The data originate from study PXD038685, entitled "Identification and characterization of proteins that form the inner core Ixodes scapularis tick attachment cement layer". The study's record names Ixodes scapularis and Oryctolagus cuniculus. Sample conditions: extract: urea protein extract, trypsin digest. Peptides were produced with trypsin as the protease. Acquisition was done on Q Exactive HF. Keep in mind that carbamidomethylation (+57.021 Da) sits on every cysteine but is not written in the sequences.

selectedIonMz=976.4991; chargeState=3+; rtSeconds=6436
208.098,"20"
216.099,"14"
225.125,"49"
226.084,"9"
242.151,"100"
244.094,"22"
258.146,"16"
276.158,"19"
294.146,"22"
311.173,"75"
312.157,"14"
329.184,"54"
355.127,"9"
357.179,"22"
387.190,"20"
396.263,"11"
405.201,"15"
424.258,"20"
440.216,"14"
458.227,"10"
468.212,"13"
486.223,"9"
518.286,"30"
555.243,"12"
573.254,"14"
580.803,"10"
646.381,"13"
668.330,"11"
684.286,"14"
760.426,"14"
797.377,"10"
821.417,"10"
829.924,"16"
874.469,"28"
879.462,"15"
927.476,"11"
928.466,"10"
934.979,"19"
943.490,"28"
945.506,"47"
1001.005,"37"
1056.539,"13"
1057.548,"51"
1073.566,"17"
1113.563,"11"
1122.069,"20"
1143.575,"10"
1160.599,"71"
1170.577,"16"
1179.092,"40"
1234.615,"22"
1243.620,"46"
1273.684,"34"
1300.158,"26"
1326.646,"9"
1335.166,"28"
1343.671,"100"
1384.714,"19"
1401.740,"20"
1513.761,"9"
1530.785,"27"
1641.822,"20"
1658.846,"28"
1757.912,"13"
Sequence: IQSIENELDQVQEQLSQANNKLEEK, confident, 99%
Modified residues: none; Formula: C122H203N35O48; Error: +8.0 ppm; Matched intensity: 91%; Backbone bonds with an ion: 22 of 24; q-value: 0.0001; Source protein: Putative tropomyosin (A0A4D5RAX6); Residues: 38-62; Neutral mass: 2926.475 Da
Fragment assignments:
ion	m/z
int. QS	216.099
b2-NH3	225.125
int. EN-H2O	226.084
b2	242.151
int. EN	244.094
y2-H2O	258.146
y2	276.158
b3-H2O	311.173
b3-NH3	312.157
b3	329.184
int. IEN	357.179
y3-H2O	387.190
y3	405.201
b4-H2O	424.258
int. QSIE	458.227
int. IENE	486.223
y4	518.286
y10(2+)	580.803
y5	646.381
b6-NH3	668.330
y6	760.426
b7-NH3	797.377
y14-NH3(2+)	821.417
y14(2+)	829.924
y7	874.469
y15(2+)	879.462
b8	927.476
y16-NH3(2+)	934.979
y16(2+)	943.490
y8	945.506
y17(2+)	1001.005
y9-NH3	1056.539
y18(2+)	1057.548
y9	1073.566
y19-NH3(2+)	1113.563
y19(2+)	1122.069
y10-NH3	1143.575
y10	1160.599
b10	1170.577
y20(2+)	1179.092
y21-H2O(2+)	1234.615
y21(2+)	1243.620
y11	1273.684
y22(2+)	1300.158
y23-NH3(2+)	1335.166
y23(2+)	1343.671
y12-NH3	1384.714
y12	1401.740
y13-NH3	1513.761
y13	1530.785
y14-NH3	1641.822
y14	1658.846
y15	1757.912